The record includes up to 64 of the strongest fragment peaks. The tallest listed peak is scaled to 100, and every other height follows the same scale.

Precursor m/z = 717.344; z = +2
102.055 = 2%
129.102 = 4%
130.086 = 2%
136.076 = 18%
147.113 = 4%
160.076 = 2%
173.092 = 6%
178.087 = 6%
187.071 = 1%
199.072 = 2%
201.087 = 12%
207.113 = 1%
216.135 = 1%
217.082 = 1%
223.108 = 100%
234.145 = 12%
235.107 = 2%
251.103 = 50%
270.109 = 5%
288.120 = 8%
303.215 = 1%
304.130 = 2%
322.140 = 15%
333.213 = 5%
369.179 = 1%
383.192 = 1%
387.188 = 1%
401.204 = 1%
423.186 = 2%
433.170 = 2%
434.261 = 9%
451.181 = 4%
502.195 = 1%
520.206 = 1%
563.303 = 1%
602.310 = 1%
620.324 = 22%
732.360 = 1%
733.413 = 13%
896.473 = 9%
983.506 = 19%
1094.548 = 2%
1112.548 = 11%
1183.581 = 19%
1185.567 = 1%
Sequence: SYAESYLGETVSK, probability 99%
Modifications: none | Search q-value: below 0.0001 | Source protein: Chaperone protein DnaK (dnaK, P17820) | Species: Bacillus subtilis | Precursor neutral mass: 1432.673 Da
Identified fragments:
102.055 = 2% [immonium E]
129.102 = 4% [y1-H2O]
130.086 = 2% [y1-NH3]
136.076 = 18% [immonium Y]
147.113 = 4% [y1]
160.076 = 2% [unassigned]
173.092 = 6% [int AE-CO]
178.087 = 6% [unassigned]
187.071 = 1% [int GE]
199.072 = 2% [int ES-H2O]
201.087 = 12% [int AE]
207.113 = 1% [int YA-CO]
216.135 = 1% [y2-H2O]
217.082 = 1% [int ES]
223.108 = 100% [a2]
234.145 = 12% [y2]
235.107 = 2% [int YA]
251.103 = 50% [b2]
270.109 = 5% [int AES-H2O]
288.120 = 8% [int AES]
303.215 = 1% [unassigned]
304.130 = 2% [b3-H2O]
322.140 = 15% [b3]
333.213 = 5% [y3]
369.179 = 1% [unassigned]
383.192 = 1% [unassigned]
387.188 = 1% [int GETV]
401.204 = 1% [int LGET]
423.186 = 2% [a4]
433.170 = 2% [b4-H2O]
434.261 = 9% [y4]
451.181 = 4% [b4]
502.195 = 1% [unassigned]
520.206 = 1% [b5-H2O]
563.303 = 1% [y5]
602.310 = 1% [y6-H2O]
620.324 = 22% [y6]
732.360 = 1% [unassigned]
733.413 = 13% [y7]
896.473 = 9% [y8]
983.506 = 19% [y9]
1094.548 = 2% [unassigned]
1112.548 = 11% [y10]
1183.581 = 19% [y11]
1185.567 = 1% [unassigned]

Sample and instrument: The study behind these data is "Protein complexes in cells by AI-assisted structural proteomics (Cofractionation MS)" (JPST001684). Derived from Bacillus subtilis subsp. subtilis str. 168. The sample: strain: 168. Protease: trypsin. What were the spectra measured on? Q Exactive.